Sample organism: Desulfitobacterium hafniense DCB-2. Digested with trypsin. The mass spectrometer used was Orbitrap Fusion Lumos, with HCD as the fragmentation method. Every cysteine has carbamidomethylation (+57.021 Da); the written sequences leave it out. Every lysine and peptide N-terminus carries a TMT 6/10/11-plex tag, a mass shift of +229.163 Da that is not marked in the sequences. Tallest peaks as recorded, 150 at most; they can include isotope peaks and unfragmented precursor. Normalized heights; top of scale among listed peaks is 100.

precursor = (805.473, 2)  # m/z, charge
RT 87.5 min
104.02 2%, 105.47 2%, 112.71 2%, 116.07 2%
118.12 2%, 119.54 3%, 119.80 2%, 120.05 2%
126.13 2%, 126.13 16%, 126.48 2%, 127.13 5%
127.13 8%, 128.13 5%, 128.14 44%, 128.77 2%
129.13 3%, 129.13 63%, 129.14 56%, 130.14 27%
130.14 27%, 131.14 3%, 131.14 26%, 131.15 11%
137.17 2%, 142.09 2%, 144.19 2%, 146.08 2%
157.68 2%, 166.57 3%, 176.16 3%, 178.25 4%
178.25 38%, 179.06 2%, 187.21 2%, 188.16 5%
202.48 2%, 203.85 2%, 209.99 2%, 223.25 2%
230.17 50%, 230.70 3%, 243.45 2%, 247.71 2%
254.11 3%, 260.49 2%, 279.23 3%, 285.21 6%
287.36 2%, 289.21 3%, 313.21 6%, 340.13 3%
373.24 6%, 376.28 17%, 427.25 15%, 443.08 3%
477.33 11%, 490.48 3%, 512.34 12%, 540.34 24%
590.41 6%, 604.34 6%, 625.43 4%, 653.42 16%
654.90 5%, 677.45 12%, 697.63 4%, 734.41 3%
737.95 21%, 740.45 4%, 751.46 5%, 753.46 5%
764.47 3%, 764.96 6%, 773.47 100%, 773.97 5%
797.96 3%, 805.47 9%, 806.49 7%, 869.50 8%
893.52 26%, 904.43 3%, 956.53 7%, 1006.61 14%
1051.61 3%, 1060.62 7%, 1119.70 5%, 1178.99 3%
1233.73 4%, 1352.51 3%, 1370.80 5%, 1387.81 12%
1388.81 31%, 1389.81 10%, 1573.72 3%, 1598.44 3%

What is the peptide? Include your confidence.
{"M[Oxidation]NLISESLTK": "very strong"}

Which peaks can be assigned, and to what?
126.13 tag reporter; 126.13 tag reporter; 127.13 tag reporter; 127.13 tag reporter; 128.13 tag reporter; 128.14 tag reporter; 129.13 tag reporter; 129.13 tag reporter; 129.14 tag reporter; 130.14 tag reporter; 130.14 tag reporter; 131.14 tag reporter; 131.14 tag reporter; 131.15 tag reporter; 230.17 tag ion; 376.28 y1; 427.25 b2-CH4SO; 477.33 y2; 540.34 b3-CH4SO; 590.41 y3; 604.34 b3; 653.42 b4-CH4SO; 677.45 y4; 740.45 b5-CH4SO; 773.47 prec-CH4SO 2+; 773.97 prec-CH4SO 2+ iso1; 805.47 prec 2+; 869.50 b6-CH4SO; 893.52 y6; 956.53 b7-CH4SO; 1006.61 y7; 1119.70 y8; 1233.73 y9

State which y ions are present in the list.
y1, y2, y3, y4, y6, y7, y8 and y9.

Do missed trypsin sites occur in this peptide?
Missed sites: 0.

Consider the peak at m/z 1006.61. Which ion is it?
Ion: y7. m/z: 1006.61. Corresponds to the last 7 residues (ISESLTK), charge 1+.